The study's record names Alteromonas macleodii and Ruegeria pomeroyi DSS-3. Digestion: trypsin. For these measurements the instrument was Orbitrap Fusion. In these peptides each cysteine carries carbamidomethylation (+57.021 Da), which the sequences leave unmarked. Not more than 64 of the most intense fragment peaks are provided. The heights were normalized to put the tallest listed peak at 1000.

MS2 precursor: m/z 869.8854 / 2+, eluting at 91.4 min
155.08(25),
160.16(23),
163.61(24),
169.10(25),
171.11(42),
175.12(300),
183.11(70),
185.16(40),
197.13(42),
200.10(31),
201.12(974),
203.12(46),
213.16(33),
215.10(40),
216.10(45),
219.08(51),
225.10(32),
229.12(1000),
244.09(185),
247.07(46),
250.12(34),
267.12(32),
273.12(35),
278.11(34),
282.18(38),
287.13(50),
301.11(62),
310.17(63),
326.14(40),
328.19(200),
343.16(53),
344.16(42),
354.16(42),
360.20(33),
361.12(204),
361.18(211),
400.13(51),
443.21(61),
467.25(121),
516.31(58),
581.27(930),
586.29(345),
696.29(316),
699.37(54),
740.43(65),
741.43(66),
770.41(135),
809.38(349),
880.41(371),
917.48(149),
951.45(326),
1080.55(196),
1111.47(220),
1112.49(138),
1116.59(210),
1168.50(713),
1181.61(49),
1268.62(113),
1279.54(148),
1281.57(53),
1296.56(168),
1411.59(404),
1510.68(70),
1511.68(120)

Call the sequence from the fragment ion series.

The precursor, m/z 869.8854 with charge state 2+, has neutral mass 1737.756 Da.

y ladder, starting at 19.018 for water plus a proton, read from the C-terminus:
y1 175.12: +156.10 = R
y ion 361.18: +186.06 = a gap that could be W, or A + D, or E + G
y ion 581.27: +220.09 = a gap that could be G + Y
y ion 696.29: +115.02 = D
y ion 809.38: +113.09 = L/I
y ion 880.41: +71.03 = A
y ion 951.45: +71.04 = A
y ion 1111.47: +160.02 = C(+57.02)
y ion 1168.50: +57.03 = G
y ion 1296.56: +128.06 = Q
y ion 1411.59: +115.03 = D
Gap from the last y ion to MH+: 327.17 = an unread stretch

The b ions, taken from the N-terminus, build up from a proton (1.007):
b2 229.12: +228.11 = a gap that could be D + L/I, or E + V, or M + P
b3 328.19: +99.07 = V
b4 443.21: +115.02 = D

What the steps support is [gap 228.11]VDQGCAALD[gap 220.09][gap 186.06]R; they leave the rest open. L = Leu or Ile.

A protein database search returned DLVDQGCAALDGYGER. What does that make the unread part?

DL accounts for the 228.11 gap (calc. 228.111).
GY accounts for the 220.09 gap (calc. 220.085).
GE accounts for the 186.06 gap (calc. 186.064).
Total: 1737.763 Da calculated, 1737.756 Da from the precursor.

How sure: very strong, 99%
Marked peaks: 229.12 is b2; 201.12 is a2; 581.27 is y5; 1168.50 is y11; 1411.59 is y13; 880.41 is y8; 809.38 is y7; 951.45 is y9; 696.29 is y6; 175.12 is y1; 1111.47 is y10; 361.18 is y3; 328.19 is b3; 244.09 is internal-DQ; 1296.56 is y12; 1279.54 is y12-NH3; 310.17 is b3-H2O; 301.11 is internal-DQG; 443.21 is b4; 343.16 is internal-VDQ; 287.13 is y2-NH3; 216.10 is internal-DQ-CO; 344.16 is y3-NH3; 215.10 is internal-VD; 185.16 is internal-LV-CO; 278.11 is internal-GYG; 213.16 is internal-LV